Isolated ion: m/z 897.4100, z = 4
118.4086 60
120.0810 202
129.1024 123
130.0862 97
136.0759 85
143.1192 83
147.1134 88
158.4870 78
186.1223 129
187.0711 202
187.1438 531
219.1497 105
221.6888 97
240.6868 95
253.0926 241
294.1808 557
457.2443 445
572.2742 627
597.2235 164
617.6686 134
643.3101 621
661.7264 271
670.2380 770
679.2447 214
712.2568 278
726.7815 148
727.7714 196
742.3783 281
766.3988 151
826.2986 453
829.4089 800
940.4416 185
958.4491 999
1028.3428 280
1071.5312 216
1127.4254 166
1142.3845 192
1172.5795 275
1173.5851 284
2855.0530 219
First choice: HDSEQDNSDNNTIFVQGLGENVTIESVADYFK selected as M+1
Confidence: 0.55
Other candidates: HDSEQDNSDNNTIFVQGLGEN(+0.98)VTIESVADYFK [0.20]; HDSEQDNSDNNTIFVQ(+0.98)GLGENVTIESVADYFK [0.15]
Protein match: RNA-binding protein FUS (FUS, P35637)
Organism: Homo sapiens
Interpreted peaks for the first candidate:
m/z 120.0810: immonium F
m/z 129.1024: y1-H2O
m/z 130.0862: y1-NH3
m/z 136.0759: immonium Y
m/z 147.1134: y1
m/z 187.0711: internal-GE
m/z 253.0926: b2
m/z 294.1808: y2
m/z 457.2443: y3
m/z 572.2742: y4
m/z 597.2235: b5
m/z 643.3101: y5
m/z 670.2380: b12-H2O^2
m/z 679.2447: b12^2
m/z 712.2568: b6
m/z 726.7815: b13-H2O^2
m/z 742.3783: y6
m/z 826.2986: b7
m/z 829.4089: y7
m/z 940.4416: y8-H2O
m/z 958.4491: y8
m/z 1028.3428: b9
m/z 1071.5312: y9
m/z 1142.3845: b10
m/z 1172.5795: y10
m/z 1173.5851: y10+i

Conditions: The sample was taken from Homo sapiens. Protease for the digest: trypsin. The technique used to fragment the peptides was HCD.